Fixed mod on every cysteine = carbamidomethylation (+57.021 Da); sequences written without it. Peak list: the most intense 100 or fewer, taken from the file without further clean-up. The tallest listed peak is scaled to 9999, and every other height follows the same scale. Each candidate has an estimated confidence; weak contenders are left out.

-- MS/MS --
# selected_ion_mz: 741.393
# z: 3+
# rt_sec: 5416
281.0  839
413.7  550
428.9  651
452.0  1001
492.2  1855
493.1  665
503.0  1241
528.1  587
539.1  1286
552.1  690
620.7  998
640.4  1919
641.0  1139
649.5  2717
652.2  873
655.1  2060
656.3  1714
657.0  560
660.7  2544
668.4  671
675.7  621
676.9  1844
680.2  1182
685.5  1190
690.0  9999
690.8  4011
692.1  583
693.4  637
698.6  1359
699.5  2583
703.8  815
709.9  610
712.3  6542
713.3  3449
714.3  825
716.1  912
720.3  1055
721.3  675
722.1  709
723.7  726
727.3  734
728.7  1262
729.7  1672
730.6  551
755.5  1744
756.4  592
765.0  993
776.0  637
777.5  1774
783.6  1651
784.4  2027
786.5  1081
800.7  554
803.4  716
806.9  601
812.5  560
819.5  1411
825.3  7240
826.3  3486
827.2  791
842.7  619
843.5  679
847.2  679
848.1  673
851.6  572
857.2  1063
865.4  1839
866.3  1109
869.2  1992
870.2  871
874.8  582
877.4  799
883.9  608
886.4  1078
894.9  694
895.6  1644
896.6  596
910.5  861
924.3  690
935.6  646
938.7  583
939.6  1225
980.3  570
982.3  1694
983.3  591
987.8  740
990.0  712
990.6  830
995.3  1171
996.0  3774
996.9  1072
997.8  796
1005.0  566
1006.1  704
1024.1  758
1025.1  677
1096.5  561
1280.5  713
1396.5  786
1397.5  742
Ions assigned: y4 492.2, y5 655.1, y6 712.3, y7 825.3, y11++ 620.7, y12++ 676.9, b9 869.2, b10 982.3, b11 1096.5, b13++ 649.5, b14 1396.5, b14++ 698.6, b15++ 755.5, b16++ 783.6, b17++ 865.4, b19++ 995.3, b13-NH3 1280.5, b13-H2O++ 640.4, b14-H2O++ 690.0, y4 iso1 493.1, y7 iso1 826.3, b9 iso1 870.2, b10 iso1 983.3, b14 iso1 1397.5
Likeliest peptide: LGDAVEQGVINNSVLGYFIGR picked at isotope +1
Match confidence: leaning
Alternative assignments: LGDAVEQGVINN(deam)SVLGYFIGR (doubtful)
Neutral mass: 2221.157 Da (M+1 peak)

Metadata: Enzyme used for proteolysis: trypsin. These are CID spectra. The fragment scans are low resolution (about ±0.5 m/z).